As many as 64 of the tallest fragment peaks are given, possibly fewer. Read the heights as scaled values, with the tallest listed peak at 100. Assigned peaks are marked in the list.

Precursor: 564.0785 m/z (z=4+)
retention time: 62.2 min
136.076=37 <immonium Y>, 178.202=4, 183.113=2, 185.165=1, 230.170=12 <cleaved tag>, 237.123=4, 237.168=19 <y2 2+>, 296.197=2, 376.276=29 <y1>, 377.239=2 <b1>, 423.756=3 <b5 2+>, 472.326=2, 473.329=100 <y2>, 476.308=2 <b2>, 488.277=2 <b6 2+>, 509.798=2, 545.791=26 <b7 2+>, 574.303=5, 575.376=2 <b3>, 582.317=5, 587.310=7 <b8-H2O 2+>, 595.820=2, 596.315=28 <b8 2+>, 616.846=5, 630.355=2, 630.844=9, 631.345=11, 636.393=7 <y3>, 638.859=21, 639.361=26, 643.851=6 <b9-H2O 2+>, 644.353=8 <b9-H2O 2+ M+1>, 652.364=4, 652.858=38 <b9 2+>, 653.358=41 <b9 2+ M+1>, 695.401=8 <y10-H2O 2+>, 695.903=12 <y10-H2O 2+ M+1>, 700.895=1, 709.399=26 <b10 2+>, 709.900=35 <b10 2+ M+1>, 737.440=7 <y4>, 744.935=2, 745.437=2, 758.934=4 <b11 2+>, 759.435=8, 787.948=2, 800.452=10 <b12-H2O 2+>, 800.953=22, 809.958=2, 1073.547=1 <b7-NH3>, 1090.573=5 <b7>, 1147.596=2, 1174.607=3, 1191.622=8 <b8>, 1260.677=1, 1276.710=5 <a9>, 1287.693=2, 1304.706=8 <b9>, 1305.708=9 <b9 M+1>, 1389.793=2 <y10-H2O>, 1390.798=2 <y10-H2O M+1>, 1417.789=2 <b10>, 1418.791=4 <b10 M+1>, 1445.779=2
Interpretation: [TMT6plex]-FVVRDEDTIIVTYPK[TMT6plex] (near certain, 99%)
Calculated mass: 2252.2822 Da; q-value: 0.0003; Protein match: Sulfotransferase 2A8 (Sult2a8, Q8BGL3); Location: 30-44; Species: Mus musculus; Precursor neutral mass: 2252.285 Da

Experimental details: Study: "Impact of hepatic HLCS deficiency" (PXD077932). The sample material stems from Mus musculus. Sample details: run type: fraction series; material: liver; genotype: Hlcs floxed; time: 24 h fasted; tmt mix: eGFP-injected control and iCre-injected Hlcs liver knockout; fraction: 8. Enzyme used for proteolysis: trypsin. The spectra come from Orbitrap Fusion Lumos, and fragmentation was by HCD.